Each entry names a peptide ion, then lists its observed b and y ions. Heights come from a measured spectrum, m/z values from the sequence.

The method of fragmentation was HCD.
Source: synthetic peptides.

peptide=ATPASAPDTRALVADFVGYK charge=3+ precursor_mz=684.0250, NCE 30
  147.11, 6 (y1)
  173.09, 8 (b2)
  310.18, 4 (y2)
  367.20, 8 (y3)
  466.27, 2 (y4)
  613.33, 7 (y5)
  670.37, 68 (y12(2+))
  728.36, 4 (y6)
  776.41, 47 (y14(2+))
  799.40, 5 (y7)
  811.93, 20 (y15(2+))
  855.45, 100 (y16(2+))
  890.97, 64 (y17(2+))
  898.47, 2 (y8)
  939.49, 61 (y18(2+))

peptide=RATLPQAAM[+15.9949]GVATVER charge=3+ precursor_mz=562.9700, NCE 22
  175.12, 4 (y1)
  270.17, 5 (b5(2+))
  288.16, 1 (y5(2+))
  304.16, 6 (y2)
  329.19, 2 (b3)
  334.20, 36 (b6(2+))
  337.70, 2 (y6(2+))
  366.21, 2 (y7(2+))
  369.72, 100 (b7(2+))
  403.23, 9 (y3)
  405.24, 79 (b8(2+))
  439.72, 36 (y8(2+))
  442.28, 38 (b4)
  475.24, 31 (y9(2+))
  478.75, 57 (b9(2+))
  504.28, 29 (y4)
  507.26, 42 (b10(2+))
  510.76, 14 (y10(2+))
  539.33, 1 (b5)
  556.80, 39 (b11(2+))
  575.31, 97 (y5)
  592.32, 15 (b12(2+))
  623.32, 22 (y12(2+))
  642.84, 5 (b13(2+))
  667.39, 32 (b6)
  674.38, 15 (y6)
  679.86, 1 (y13(2+))
  692.37, 1 (b14(2+))
  731.40, 80 (y7)
  738.43, 35 (b7)
  756.90, 2 (b15(2+))
  809.46, 33 (b8)
  878.44, 54 (y8)
  949.48, 16 (y9)
  956.50, 6 (b9)
  1013.52, 8 (b10)
  1020.51, 9 (y10)
  1112.59, 1 (b11)
  1148.57, 1 (y11)

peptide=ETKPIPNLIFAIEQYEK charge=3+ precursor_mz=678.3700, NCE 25
  147.11, 7 (y1)
  231.10, 1 (b2)
  276.16, 4 (y2)
  284.14, 1 (y4(2+))
  333.69, 1 (b6(2+))
  359.19, 3 (b3)
  390.72, 8 (b7(2+))
  405.21, 5 (y6(2+))
  439.22, 8 (y3)
  440.72, 2 (y7(2+))
  447.26, 49 (b8(2+))
  456.25, 1 (b4)
  503.80, 17 (b9(2+))
  514.26, 25 (y8(2+))
  567.28, 11 (y4)
  569.33, 10 (b5)
  570.80, 5 (y9(2+))
  577.33, 8 (b10(2+))
  612.85, 8 (b11(2+))
  627.34, 1 (y10(2+))
  669.40, 1 (b12(2+))
  684.36, 1 (y11(2+))
  696.32, 31 (y5)
  732.89, 3 (y12(2+))
  780.43, 22 (b7)
  789.43, 1 (y13(2+))
  797.95, 1 (b14(2+))
  809.40, 39 (y6)
  837.96, 1 (y14(2+))
  879.48, 1 (b15(2+))
  880.44, 45 (y7)
  893.51, 48 (b8)
  902.01, 1 (y15(2+))
  944.00, 1 (b16(2+))
  1006.59, 14 (b9)
  1027.51, 100 (y8)
  1140.59, 9 (y9)
  1153.66, 1 (b10)
  1224.70, 3 (b11)
  1253.68, 1 (y10)
  1337.78, 1 (b12)
  1367.72, 1 (y11)
  1464.77, 1 (y12)
  1466.83, 1 (b13)

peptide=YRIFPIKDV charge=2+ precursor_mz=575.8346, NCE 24
  118.09, 1 (y1)
  233.11, 16 (y2)
  290.67, 1 (b4(2+))
  320.17, 3 (b2)
  339.19, 8 (b5(2+))
  361.21, 26 (y3)
  433.26, 2 (b3)
  459.78, 8 (b7(2+))
  474.29, 1 (y4)
  517.30, 100 (b8(2+))
  571.34, 13 (y5)
  580.32, 29 (b4)
  677.38, 2 (b5)
  718.41, 1 (y6)
  790.46, 96 (b6)
  831.50, 2 (y7)
  918.56, 22 (b7)
  1033.58, 1 (b8)

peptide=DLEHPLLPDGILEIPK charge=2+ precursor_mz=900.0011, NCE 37
  147.11, 20 (y1)
  229.12, 8 (b2)
  244.17, 100 (y2)
  357.25, 8 (y3)
  358.16, 2 (b3)
  458.25, 1 (b8(2+))
  486.29, 3 (y4)
  491.28, 1 (y9(2+))
  495.22, 44 (b4)
  515.76, 1 (b9(2+))
  544.27, 5 (b10(2+))
  547.83, 1 (y10(2+))
  592.27, 8 (b5)
  599.38, 3 (y5)
  600.82, 2 (b11(2+))
  657.36, 1 (b12(2+))
  705.36, 22 (b6)
  769.48, 3 (y7)
  818.44, 37 (b7)
  884.51, 1 (y8)
  915.49, 1 (b8)
  981.56, 5 (y9)
  1030.52, 3 (b9)
  1087.54, 18 (b10)
  1094.65, 1 (y10)
  1200.63, 13 (b11)
  1207.73, 1 (y11)
  1304.78, 3 (y12)
  1313.71, 3 (b12)
  1442.75, 6 (b13)
  1555.84, 1 (b14)